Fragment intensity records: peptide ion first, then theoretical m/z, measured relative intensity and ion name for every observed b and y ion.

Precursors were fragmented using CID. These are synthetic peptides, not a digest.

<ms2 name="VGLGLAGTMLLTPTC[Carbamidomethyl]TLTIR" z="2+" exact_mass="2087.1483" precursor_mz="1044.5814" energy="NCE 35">
<productMz>389.25 440.29 502.33 511.32 603.38 669.39 763.41 800.43 864.46 909.99 913.52 961.51 966.54 1026.60 1062.56 1127.65 1175.65 1288.73 1419.77 1520.82 1577.84 1648.88</productMz>
<h>2.00 1.00 1.00 3.00 2.00 2.00 3.00 6.00 2.00 4.00 16.00 100.00 2.00 29.00 89.99 9.00 38.99 27.00 12.00 4.00 12.00 5.00</h>
<label>"y3" "b5" "y4" "b6" "y5" "b8" "y6" "b9" "y7" "y17(2+)" "b10" "y8" "y18(2+)" "b11" "y9" "b12" "y10" "y11" "y12" "y13" "y14" "y15"</label>
</ms2>

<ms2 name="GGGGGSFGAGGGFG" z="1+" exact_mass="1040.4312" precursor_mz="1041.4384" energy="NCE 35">
<productMz>394.17 465.21 522.23 577.24 648.27 669.30 705.30 756.33 762.32 813.35 819.34 870.37 927.40 966.41 984.42</productMz>
<h>3.70 11.11 59.28 7.41 33.33 96.29 14.82 18.52 18.52 22.22 25.93 25.93 59.28 100.00 11.11</h>
<label>"y5" "y6" "y7" "b8" "b9" "y8" "b10" "y9" "b11" "y10" "b12" "y11" "y12" "b13" "y13"</label>
</ms2>

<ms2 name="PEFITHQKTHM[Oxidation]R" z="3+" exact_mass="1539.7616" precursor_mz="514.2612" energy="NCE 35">
<productMz>175.12 227.10 344.68 374.17 408.71 427.21 459.21 477.24 487.26 491.26 527.76 541.79 560.26 584.31 588.30 610.31 657.84 683.83 688.36 722.36 725.36 816.41 853.42</productMz>
<h>1.00 15.00 1.00 6.00 4.00 5.00 6.00 9.00 15.00 7.00 11.00 2.00 8.00 16.00 3.00 2.00 100.00 3.00 6.00 31.01 4.00 2.00 1.00</h>
<label>"y1" "b2" "y5(2+)" "b3" "y6(2+)" "b7(2+)" "y3" "y7(2+)" "b4" "b8(2+)" "y8(2+)" "b9(2+)" "y4" "y9(2+)" "b5" "b10(2+)" "y10(2+)" "b11(2+)" "y5" "y11(2+)" "b6" "y6" "b7"</label>
</ms2>

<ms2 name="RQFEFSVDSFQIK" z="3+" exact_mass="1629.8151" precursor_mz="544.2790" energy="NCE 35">
<productMz>260.20 354.68 369.20 388.26 398.19 418.73 432.24 447.73 462.25 505.24 535.32 561.28 622.36 673.83 686.32 708.35 737.38 742.86 795.38 836.45 894.45 923.48</productMz>
<h>5.00 4.00 9.00 7.00 23.00 14.00 2.00 35.01 11.00 31.01 50.98 12.00 29.00 2.00 17.00 15.00 100.00 38.99 27.00 11.00 8.00 4.00</h>
<label>"y2" "b5(2+)" "y6(2+)" "y3" "b6(2+)" "y7(2+)" "b3" "b7(2+)" "y8(2+)" "b8(2+)" "y4" "b4" "y5" "y11(2+)" "b11(2+)" "b5" "y6" "b12(2+)" "b6" "y7" "b7" "y8"</label>
</ms2>

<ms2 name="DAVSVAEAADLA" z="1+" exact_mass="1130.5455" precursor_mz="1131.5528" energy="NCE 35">
<productMz>660.32 672.32 743.36 814.39 846.42 929.42 945.49 1016.53 1042.51</productMz>
<h>2.00 2.00 6.00 15.00 2.00 38.99 2.00 1.00 100.00</h>
<label>"y7" "b7" "b8" "b9" "y9" "b10" "y10" "y11" "b11"</label>
</ms2>

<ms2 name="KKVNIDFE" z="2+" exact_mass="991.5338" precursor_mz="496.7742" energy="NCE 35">
<productMz>148.06 235.66 257.20 295.13 349.71 356.27 410.16 423.25 432.73 470.31 523.24 583.39 637.28 698.42 736.35 845.49 864.45</productMz>
<h>13.00 2.00 4.00 73.00 4.00 8.00 16.00 36.01 7.00 10.00 4.00 31.01 11.00 100.00 6.00 45.00 10.00</h>
<label>"y1" "b4(2+)" "b2" "y2" "b6(2+)" "b3" "y3" "b7(2+)" "y7(2+)" "b4" "y4" "b5" "y5" "b6" "y6" "b7" "y7"</label>
</ms2>

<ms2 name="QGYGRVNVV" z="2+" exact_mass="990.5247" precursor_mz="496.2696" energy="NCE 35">
<productMz>186.09 217.15 322.20 331.20 349.15 388.20 403.73 437.73 562.27 586.37 643.39 661.34 775.38 806.45 863.47 874.45</productMz>
<h>7.55 13.21 3.78 5.66 9.44 13.21 7.55 100.00 1.89 1.89 18.87 5.66 5.66 9.44 3.78 3.78</h>
<label>"b2" "y2" "y6(2+)" "y3" "b3" "b7(2+)" "y7(2+)" "b8(2+)" "b5" "y5" "y6" "b6" "b7" "y7" "y8" "b8"</label>
</ms2>

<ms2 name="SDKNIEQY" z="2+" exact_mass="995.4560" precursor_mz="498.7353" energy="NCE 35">
<productMz>182.08 203.07 310.14 331.16 344.17 397.71 408.20 439.18 445.20 455.22 552.27 558.29 666.31 687.33 794.40 815.39</productMz>
<h>47.00 8.00 34.01 4.00 4.00 1.00 71.00 20.00 3.00 1.00 3.00 39.99 7.00 60.01 17.00 100.00</h>
<label>"y1" "b2" "y2" "b3" "b6(2+)" "y6(2+)" "b7(2+)" "y3" "b4" "y7(2+)" "y4" "b5" "y5" "b6" "y6" "b7"</label>
</ms2>